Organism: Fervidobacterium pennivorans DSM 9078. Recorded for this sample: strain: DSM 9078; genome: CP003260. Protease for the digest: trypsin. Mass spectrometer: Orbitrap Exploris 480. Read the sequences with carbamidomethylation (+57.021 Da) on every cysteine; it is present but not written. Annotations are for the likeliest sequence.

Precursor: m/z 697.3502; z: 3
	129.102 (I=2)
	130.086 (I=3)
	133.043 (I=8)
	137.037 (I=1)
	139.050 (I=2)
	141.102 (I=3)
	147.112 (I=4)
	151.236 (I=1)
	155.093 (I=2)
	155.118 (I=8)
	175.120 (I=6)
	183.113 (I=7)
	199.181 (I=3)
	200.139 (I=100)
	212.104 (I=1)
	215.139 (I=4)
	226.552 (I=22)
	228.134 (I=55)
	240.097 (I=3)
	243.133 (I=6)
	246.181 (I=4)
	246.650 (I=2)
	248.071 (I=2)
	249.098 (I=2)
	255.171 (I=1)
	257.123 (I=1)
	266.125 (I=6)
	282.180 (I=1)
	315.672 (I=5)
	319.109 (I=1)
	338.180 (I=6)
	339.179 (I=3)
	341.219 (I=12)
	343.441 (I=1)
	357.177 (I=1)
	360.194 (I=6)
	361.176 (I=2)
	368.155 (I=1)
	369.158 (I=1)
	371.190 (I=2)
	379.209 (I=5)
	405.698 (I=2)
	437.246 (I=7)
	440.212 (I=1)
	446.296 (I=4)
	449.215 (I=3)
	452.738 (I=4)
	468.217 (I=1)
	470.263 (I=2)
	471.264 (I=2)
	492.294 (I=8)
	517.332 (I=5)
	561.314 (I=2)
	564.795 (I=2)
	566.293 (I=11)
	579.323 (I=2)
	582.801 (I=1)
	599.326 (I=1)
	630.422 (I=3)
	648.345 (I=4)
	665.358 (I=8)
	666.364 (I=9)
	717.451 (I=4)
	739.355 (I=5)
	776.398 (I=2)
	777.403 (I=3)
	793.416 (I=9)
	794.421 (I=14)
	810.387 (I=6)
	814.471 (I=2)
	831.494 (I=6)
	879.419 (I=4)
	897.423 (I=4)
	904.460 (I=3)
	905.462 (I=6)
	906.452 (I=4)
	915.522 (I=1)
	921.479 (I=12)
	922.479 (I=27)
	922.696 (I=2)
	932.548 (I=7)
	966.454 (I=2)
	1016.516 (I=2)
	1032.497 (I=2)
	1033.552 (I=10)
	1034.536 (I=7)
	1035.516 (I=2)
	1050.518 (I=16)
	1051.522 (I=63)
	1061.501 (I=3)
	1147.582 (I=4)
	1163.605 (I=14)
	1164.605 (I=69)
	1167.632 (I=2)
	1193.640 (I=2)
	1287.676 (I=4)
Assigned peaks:
- y1 +K, 147.112
- y2 +V, 246.181
- y4 +SI, 446.296
- y5 +A, 517.332
- y6 +I, 630.422
- y7 +S, 717.451
- y8 +N, 831.494
- y9 +T, 932.548
- b2 +HQ, 266.125
- b3 +I, 379.209
- b4 +I, 492.294
- b4++, 246.650
- b5 +S, 579.323
- b6 +C, 739.355
- b7 +A, 810.387
- b7++, 405.698
- b8 +S, 897.423
- b8++, 449.215
- y1-H2O, 129.102
- y1-NH3, 130.086
- y4-NH3++, 215.139
- y8-NH3, 814.471
- y9-NH3, 915.522
- b2-NH3, 249.098
- b5-H2O, 561.314
- b6-H2O++, 361.176
- b8-H2O, 879.419
- b8-H2O++, 440.212
- immonium C(cam), 133.043
Candidate sequences: {"HQIISCASCTTNSIASIVK": "high, 90%"}
PTMs: only the fixed ones; Formula: C86H148N26O30S2; Calculated monoisotopic mass: 2089.0296 Da; Matched intensity: 15%; Source protein: Glyceraldehyde-3-phosphate dehydrogenase (Ferpe_0274, H9UA72); Position in protein: 142-160; Observed mass: 2089.029 Da; Peptide ends: one end was not made by the enzyme